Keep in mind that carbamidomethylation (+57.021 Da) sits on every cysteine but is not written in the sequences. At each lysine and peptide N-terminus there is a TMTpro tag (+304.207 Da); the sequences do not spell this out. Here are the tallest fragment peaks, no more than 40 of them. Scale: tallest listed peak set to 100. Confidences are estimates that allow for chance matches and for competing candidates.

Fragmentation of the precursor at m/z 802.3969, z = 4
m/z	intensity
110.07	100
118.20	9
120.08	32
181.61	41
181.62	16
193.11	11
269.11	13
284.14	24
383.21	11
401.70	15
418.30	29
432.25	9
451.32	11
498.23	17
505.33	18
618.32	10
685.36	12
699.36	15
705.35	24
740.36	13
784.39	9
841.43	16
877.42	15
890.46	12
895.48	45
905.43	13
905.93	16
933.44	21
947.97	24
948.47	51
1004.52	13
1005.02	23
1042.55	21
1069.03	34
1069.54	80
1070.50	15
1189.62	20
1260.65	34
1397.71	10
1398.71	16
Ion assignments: 432.25 (y4), 618.32 (y6), 705.35 (y7), 401.70 (y8(2+)), 933.44 (y9), 1070.50 (y10), 905.43 (y16(2+)), 418.30 (b1), 505.33 (b2), 895.48 (b5), 1042.55 (b6), 1189.62 (b7), 1260.65 (b8), 1397.71 (b9), 699.36 (b9(2+)), 890.46 (b12(2+)), 947.97 (b13(2+)), 1004.52 (b14(2+)), 1069.03 (b15(2+)), 784.39 (y8-18), 269.11 (internal HM), 284.14 (internal PW), 383.21 (internal PWV), 498.23 (internal PWVD), 740.36 (internal PWVDLE), 110.07 (H immonium), 120.08 (F immonium), 905.93 (y16(2+) 13C), 948.47 (b13(2+) 13C), 1005.02 (b14(2+) 13C), 1069.54 (b15(2+) 13C), 1398.71 (b9 13C)
Sequence: ISFQDFFAHPWVDLEHMPSGESLGR [very strong]
Elemental formula: C141[13C]7H213N35[15N]2O41S; Calculated monoisotopic mass: 3205.5616 Da; Explained intensity: 86%; Backbone bonds with an ion: 16 of 24; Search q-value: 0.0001; Taxon: Homo sapiens; Neutral mass: 3205.558 Da; Stretches of unproven order: F3-D5, P10-V12, G20-E21, S22-R25

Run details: Derived from Homo sapiens. Experimental condition: material: Merkel cell carcinoma cells. The protease here was trypsin. MS instrument: Orbitrap Eclipse | fragmentation: HCD.